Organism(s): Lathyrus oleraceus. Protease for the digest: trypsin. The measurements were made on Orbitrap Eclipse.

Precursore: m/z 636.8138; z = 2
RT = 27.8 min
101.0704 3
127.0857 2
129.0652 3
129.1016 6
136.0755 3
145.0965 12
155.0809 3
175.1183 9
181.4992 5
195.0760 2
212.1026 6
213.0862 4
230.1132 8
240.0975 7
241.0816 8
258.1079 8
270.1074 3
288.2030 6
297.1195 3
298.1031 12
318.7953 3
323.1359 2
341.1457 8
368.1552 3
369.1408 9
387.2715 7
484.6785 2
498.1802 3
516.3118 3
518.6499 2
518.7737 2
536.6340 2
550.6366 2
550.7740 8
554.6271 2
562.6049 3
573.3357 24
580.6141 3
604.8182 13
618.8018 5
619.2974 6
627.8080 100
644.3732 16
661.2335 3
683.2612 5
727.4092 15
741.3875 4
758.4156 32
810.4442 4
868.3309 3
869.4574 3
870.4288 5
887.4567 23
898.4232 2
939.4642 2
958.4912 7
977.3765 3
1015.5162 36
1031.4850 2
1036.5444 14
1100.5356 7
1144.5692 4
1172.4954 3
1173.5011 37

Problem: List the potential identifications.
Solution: QEGAENAGEVLR
Confidence: 0.99
Close rivals: nothing close

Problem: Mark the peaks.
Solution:
175.1183 y1 +R
288.2030 y2 +L
387.2715 y3 +V
516.3118 y4 +E
573.3357 y5 +G
644.3732 y6 +A
758.4156 y7 +N
887.4567 y8 +E
958.4912 y9 +A
1015.5162 y10 +G
1144.5692 y11 +E
258.1079 b2 +QE
741.3875 y7-NH3
870.4288 y8-NH3
240.0975 b2-H2O
241.0816 b2-NH3
297.1195 b3-H2O
298.1031 b3-NH3
368.1552 b4-H2O
369.1408 b4-NH3
498.1802 b5-NH3
683.2612 b7-NH3
101.0704 a1
230.1132 a2
627.8080 parent-H2O++
129.0652 GA internal

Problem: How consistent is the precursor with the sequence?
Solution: A theoretical m/z of 636.8126 puts the error at +1.9 ppm.

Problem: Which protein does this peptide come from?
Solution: Bifunctional aspartokinase/homoserine dehydrogenase 1 (KIW84_071920, A0A9D4ZWH6, Pisum sativum), residues 827 to 838.